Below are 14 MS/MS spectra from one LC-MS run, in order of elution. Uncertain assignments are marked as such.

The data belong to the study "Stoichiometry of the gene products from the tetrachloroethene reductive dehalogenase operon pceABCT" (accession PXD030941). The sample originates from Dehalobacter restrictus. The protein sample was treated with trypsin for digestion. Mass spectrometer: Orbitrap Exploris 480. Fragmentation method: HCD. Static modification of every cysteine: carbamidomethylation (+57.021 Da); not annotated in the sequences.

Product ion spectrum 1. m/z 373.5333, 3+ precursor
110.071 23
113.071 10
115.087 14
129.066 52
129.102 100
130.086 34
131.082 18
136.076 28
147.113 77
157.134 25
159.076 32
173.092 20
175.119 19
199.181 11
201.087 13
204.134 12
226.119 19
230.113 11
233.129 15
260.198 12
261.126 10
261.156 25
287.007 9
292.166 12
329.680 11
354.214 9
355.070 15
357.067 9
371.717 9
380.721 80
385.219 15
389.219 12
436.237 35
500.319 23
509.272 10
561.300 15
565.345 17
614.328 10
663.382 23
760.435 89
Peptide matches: {"TGAEPYKPQK": "99%"}
Annotation: y1 147.113, y4 500.319, y5 663.382, y6 760.435, y6++ 380.721, y9++ 509.272, b2 159.076, b3 230.113, y1-H2O 129.102, y1-NH3 130.086, y3-H2O 354.214, y7-H2O++ 436.237, a2 131.082, int(GA) 129.066, int(AE-CO) 173.092, int(AE) 201.087, int(PQ) 226.119, int(PY-CO) 233.129, int(PY) 261.126, int(YK) 292.166, int(PYK) 389.219, int(PYKPQ) 614.328, imm Y 136.076

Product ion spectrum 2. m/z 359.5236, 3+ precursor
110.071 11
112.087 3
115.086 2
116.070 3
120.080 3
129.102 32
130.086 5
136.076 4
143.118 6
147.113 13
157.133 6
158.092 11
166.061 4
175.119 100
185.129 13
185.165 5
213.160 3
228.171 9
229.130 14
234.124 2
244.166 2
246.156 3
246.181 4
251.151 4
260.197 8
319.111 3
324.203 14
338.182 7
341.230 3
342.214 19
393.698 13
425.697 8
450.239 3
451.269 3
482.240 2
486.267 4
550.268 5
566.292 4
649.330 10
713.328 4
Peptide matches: {"LIHM[Oxidation]DLYR": "99%"}
Annotation: y1 175.119, y2 338.182, y3 451.269, y4 566.292, y5 713.328, y6++ 425.697, y7++ 482.240, y1-NH3 158.092, y5-CH4SO 649.330, y6-CH4SO++ 393.698, y7-CH4SO++ 450.239, int(IH) 251.151, imm H 110.071, imm R-NH3 112.087, imm Y 136.076

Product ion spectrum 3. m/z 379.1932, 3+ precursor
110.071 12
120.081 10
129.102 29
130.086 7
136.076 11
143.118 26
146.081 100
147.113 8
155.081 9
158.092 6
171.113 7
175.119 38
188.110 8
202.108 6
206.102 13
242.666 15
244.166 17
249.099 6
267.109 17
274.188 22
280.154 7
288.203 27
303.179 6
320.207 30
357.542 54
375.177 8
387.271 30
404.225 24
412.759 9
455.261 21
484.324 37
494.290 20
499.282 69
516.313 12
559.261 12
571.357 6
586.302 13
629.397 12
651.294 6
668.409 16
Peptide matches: {"NFHGYLTQR": "90%"}
Annotation: y1 175.119, y2 303.179, y3 404.225, y1-NH3 158.092, imm H 110.071, imm F 120.081, imm Y 136.076
Looks chimeric with: M[Oxidation]YRPSPLVR, 3+, precursor 378.87. Ions: y2 274.188, y3 387.271, y4 484.324, y5 571.357, b5 651.294, y6 668.409

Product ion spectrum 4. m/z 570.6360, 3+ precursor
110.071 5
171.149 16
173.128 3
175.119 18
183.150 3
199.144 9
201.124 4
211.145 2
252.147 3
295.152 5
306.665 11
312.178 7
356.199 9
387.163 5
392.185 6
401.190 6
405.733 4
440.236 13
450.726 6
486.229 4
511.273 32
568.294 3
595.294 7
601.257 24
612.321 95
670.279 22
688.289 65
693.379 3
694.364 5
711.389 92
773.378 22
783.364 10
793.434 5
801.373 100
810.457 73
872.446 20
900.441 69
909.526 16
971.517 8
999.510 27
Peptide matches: {"RDDVDSLVVVTAQHR": "99%"}
Annotation: y1 175.119, y2 312.178, y3 440.236, y4 511.273, y5 612.321, y5++ 306.665, y6 711.389, y6++ 356.199, y7 810.457, y7++ 405.733, y8 909.526, b3 387.163, b4 486.229, b5 601.257, b6 688.289, b7 801.373, b7++ 401.190, b8 900.441, b8++ 450.726, b9 999.510, y2-NH3 295.152, y5-NH3 595.294, y6-H2O 693.379, y6-NH3 694.364, y7-NH3 793.434, b6-H2O 670.279, b7-H2O 783.364, b7-H2O++ 392.185, a7 773.378, a8 872.446, a9 971.517, int(VV-CO) 171.149, int(SL-CO) 173.128, int(VV) 199.144, int(SL) 201.124, imm H 110.071

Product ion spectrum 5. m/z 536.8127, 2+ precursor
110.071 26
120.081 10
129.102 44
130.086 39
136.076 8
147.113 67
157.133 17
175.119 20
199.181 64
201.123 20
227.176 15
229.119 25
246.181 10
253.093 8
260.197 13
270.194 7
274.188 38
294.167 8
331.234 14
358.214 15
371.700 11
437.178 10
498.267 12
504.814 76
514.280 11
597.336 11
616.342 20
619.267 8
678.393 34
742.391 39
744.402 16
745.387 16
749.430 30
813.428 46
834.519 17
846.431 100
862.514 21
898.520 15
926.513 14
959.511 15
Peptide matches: {"RLPM[Oxidation]LDAIK": "99%"}
Annotation: y1 147.113, y2 260.197, y3 331.234, b2 270.194, b4 514.280, b6 742.391, b6++ 371.700, b7 813.428, b8 926.513, y1-H2O 129.102, y1-NH3 130.086, b6-CH4SO 678.393, b7-CH4SO 749.430, b8-CH4SO 862.514, a8 898.520, precursor-CH4SO++ 504.814

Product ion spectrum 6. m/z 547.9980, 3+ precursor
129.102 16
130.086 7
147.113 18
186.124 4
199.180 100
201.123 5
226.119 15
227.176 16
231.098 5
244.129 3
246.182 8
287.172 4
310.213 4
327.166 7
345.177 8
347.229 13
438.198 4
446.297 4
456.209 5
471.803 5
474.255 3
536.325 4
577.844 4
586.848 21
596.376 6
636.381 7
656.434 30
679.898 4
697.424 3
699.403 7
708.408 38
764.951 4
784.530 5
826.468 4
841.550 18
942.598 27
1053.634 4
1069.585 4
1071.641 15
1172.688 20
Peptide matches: {"LIGSVTETGKPLVTVK": "99%"}
Annotation: y1 147.113, y2 246.182, y3 347.229, y4 446.297, y6 656.434, y7 784.530, y8 841.550, y9 942.598, y9++ 471.803, y10 1071.641, y10++ 536.325, y11 1172.688, y11++ 586.848, y12++ 636.381, y13++ 679.898, y14++ 708.408, y15++ 764.951, b2 227.176, y1-H2O 129.102, y1-NH3 130.086, y10-H2O 1053.634, y11-H2O++ 577.844, y14-H2O++ 699.403, a2 199.180, int(GK) 186.124, int(VT) 201.123, int(GSV-H2O) 226.119, int(TE) 231.098, int(GSV) 244.129, int(TGK) 287.172, int(PLV) 310.213, int(GSVT) 345.177

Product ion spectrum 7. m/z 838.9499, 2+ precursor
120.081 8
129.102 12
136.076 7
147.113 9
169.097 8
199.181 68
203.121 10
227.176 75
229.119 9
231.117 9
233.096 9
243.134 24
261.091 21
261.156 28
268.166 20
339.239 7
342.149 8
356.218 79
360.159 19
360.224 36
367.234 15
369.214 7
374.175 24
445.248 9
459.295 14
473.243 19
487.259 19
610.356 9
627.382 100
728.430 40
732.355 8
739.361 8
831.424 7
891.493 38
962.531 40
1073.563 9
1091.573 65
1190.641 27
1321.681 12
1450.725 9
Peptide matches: {"ILEMVEAYTPAVVNK": "99%"}
Annotation: y1 147.113, y2 261.156, y3 360.224, y4 459.295, y6 627.382, y7 728.430, y8 891.493, y9 962.531, y10 1091.573, y11 1190.641, y12 1321.681, y13 1450.725, b2 227.176, b3 356.218, b4 487.259, y1-H2O 129.102, y6-NH3 610.356, y10-H2O 1073.563, a2 199.181, int(PA) 169.097, int(MV-CO) 203.121, int(VE) 229.119, int(MV) 231.117, int(EM-CO) 233.096, int(LE) 243.134, int(EM) 261.091, int(PAV) 268.166, int(EMV-H2O) 342.149, int(EMV) 360.159, int(PAVV) 367.234, int(TPAV) 369.214, int(LEM) 374.175, int(LEMV) 473.243, imm Y 136.076

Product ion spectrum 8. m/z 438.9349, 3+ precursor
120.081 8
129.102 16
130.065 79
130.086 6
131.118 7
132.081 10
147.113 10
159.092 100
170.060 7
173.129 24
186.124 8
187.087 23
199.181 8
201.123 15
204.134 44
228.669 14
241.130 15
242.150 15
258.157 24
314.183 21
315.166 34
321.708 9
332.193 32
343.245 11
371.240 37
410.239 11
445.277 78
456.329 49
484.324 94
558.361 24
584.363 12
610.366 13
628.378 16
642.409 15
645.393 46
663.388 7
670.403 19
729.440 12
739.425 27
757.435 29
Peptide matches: {"TRLIWSILQGK": "99%"}
Annotation: y1 147.113, y2 204.134, y3 332.193, y4 445.277, y5 558.361, y6 645.393, b2 258.157, b3 371.240, b3++ 186.124, b4 484.324, b5 670.403, b6 757.435, y1-H2O 129.102, y1-NH3 130.086, y3-H2O 314.183, y3-NH3 315.166, b2-NH3 241.130, b6-H2O 739.425, a3 343.245, a4 456.329, a5 642.409, a6 729.440, int(SI-CO) 173.129, int(SI) 201.123, int(LQ) 242.150, imm W 159.092

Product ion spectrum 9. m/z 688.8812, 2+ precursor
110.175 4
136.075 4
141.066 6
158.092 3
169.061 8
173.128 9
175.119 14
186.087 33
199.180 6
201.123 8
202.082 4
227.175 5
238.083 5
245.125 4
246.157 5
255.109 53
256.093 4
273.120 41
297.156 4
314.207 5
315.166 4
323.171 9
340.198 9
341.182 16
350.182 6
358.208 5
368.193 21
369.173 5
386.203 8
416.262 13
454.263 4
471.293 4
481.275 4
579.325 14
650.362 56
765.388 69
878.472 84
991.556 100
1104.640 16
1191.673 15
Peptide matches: {"ANSILLDAYGLAR": "99%"}
Annotation: y1 175.119, y2 246.157, y4 416.262, y5 579.325, y6 650.362, y7 765.388, y8 878.472, y9 991.556, y10 1104.640, y11 1191.673, b2 186.087, b3 273.120, b4 386.203, b2-NH3 169.061, b3-H2O 255.109, b3-NH3 256.093, b4-H2O 368.193, b4-NH3 369.173, b5-H2O 481.275, a2 158.092, a3 245.125, a4 358.208, int(SI-CO) 173.128, int(IL-CO) 199.180, int(SI) 201.123, int(NS) 202.082, int(IL) 227.175, int(NSI-H2O) 297.156, int(SIL) 314.207, int(NSI) 315.166, imm Y 136.075

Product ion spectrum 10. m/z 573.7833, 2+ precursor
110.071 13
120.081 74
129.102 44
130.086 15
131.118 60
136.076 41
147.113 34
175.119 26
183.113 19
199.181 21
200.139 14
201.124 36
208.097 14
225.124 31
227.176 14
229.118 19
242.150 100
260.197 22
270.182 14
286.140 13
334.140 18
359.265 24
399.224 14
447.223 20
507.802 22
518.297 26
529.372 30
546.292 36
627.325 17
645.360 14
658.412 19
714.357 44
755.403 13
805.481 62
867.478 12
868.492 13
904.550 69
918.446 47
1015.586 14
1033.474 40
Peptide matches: {"IDGFSFSFAR": "99%"}
Annotation: y1 175.119, y5 627.325, y6 714.357, y8 918.446, y9 1033.474, b2 229.118, b3 286.140, a2 201.124, imm F 120.081
Looks chimeric with: IQVFEGLVIK, 2+, precursor 573.35. Ions: y1 147.113, b2 242.150, y2 260.197, y3 359.265, y5 529.372, y6 658.412, y7 805.481, y8 904.550

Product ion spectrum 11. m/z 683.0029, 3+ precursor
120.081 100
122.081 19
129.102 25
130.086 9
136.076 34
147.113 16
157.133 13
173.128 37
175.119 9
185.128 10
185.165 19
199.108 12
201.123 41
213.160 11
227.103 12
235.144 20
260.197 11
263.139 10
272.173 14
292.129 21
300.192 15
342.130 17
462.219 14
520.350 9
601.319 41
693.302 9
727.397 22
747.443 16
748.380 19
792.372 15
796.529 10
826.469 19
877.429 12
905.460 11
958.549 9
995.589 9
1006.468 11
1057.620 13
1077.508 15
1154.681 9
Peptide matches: {"ALADDPSEIMVIVDNETSK": "90%"}
Annotation: y1 147.113, y6 693.302, y7 792.372, y8 905.460, b2 185.128, y1-H2O 129.102, y1-NH3 130.086, a2 157.133

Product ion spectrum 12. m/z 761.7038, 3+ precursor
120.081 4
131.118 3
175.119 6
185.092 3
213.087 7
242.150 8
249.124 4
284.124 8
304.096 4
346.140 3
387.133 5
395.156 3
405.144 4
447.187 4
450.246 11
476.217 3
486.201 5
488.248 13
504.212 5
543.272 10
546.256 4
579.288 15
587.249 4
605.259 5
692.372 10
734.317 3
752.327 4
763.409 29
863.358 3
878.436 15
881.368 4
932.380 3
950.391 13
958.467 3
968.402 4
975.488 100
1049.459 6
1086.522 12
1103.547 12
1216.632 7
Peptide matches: {"MGDTVTFESVIQPDALEFQR": "99%"}
Annotation: y1 175.119, y3 450.246, y4 579.288, y5 692.372, y6 763.409, y7 878.436, y8 975.488, y8++ 488.248, y9 1103.547, y10 1216.632, b3 304.096, b4 405.144, b5 504.212, b6 605.259, b7 752.327, b8 881.368, b9 968.402, y8-NH3 958.467, y9-NH3 1086.522, y9-H2O++ 543.272, b4-H2O 387.133, b5-H2O 486.201, b6-H2O 587.249, b7-H2O 734.317, b8-H2O 863.358, b9-H2O 950.391, b10-H2O 1049.459, a5 476.217, int(PD-CO) 185.092, int(PD) 213.087, int(IQ) 242.150, int(TF) 249.124, int(PDA) 284.124, imm F 120.081

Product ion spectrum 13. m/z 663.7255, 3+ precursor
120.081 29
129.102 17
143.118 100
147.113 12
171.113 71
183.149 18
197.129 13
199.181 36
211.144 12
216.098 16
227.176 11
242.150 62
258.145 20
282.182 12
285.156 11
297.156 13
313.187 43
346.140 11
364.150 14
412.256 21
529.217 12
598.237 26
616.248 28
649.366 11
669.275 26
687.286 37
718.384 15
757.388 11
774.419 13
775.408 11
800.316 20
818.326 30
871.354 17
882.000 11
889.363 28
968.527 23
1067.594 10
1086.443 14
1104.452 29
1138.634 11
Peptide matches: {"IIGGVAVAGLAVHLAATAATGR": "60%", "none of these": "40%"}
Annotation: y8 718.384, y10 968.527, y11 1067.594, y12 1138.634, y20++ 882.000, b2 227.176, a2 199.181

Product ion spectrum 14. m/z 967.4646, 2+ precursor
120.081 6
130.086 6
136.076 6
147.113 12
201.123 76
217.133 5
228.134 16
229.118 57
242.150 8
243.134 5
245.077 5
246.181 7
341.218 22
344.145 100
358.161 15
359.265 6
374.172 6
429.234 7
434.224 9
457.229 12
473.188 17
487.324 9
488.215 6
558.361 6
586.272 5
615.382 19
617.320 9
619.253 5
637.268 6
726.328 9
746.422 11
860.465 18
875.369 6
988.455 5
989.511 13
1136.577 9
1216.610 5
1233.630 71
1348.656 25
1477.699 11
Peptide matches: {"DIDLEDPFENMGAQLVK": "99%"}
Annotation: y1 147.113, y2 246.181, y3 359.265, y4 487.324, y5 558.361, y6 615.382, y7 746.422, y8 860.465, y9 989.511, y10 1136.577, y11 1233.630, y11++ 617.320, y12 1348.656, y13 1477.699, b2 229.118, b3 344.145, b4 457.229, b5 586.272, y1-NH3 130.086, y11-NH3 1216.610, a2 201.123, a4 429.234, int(QL) 242.150, int(LE) 243.134, int(ED) 245.077, int(QLV) 341.218, int(DLE) 358.161, int(PFE) 374.172, int(DLED) 473.188, int(PFEN) 488.215, int(PFENM) 619.253, imm F 120.081